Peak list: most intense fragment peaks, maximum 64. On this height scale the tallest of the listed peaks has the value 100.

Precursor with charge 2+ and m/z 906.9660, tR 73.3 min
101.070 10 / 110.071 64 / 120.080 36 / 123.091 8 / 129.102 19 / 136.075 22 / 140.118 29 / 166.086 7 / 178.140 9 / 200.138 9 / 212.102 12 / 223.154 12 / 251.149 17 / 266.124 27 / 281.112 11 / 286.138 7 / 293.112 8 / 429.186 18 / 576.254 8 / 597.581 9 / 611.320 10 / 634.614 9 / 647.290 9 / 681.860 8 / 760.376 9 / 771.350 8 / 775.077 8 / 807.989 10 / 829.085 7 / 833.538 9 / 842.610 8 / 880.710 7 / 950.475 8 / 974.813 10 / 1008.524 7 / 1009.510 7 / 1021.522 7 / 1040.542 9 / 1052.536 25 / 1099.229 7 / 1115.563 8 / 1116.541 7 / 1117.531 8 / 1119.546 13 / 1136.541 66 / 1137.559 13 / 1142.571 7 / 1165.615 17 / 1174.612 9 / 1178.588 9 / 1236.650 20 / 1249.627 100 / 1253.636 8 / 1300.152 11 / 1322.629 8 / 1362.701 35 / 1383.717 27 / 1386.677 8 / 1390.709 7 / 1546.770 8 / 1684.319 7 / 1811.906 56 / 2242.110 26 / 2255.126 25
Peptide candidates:
1) IADTYKVETDIIVADF (confidence 90%)
Mods: none; Monoisotopic mass: 1811.9193 Da; Intensity explained: 29%; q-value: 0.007; Protein match: Inactive hydroxysteroid dehydrogenase-like protein 1 (HSDL1, A5PJF6); Species: Bos taurus; Observed mass: 1811.917 Da
Marked peaks:
y1	166.086
y2	281.112
b9	1021.522
b10	1136.541
b11	1249.627
b12	1362.701
b12²⁺	681.860
VAD internal	286.138
imm(F)	120.080
imm(Y)	136.075

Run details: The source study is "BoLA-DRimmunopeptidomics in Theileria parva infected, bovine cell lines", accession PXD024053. In terms of species, the sample is from Bos taurus. No digest: the peptides were measured without adding a protease.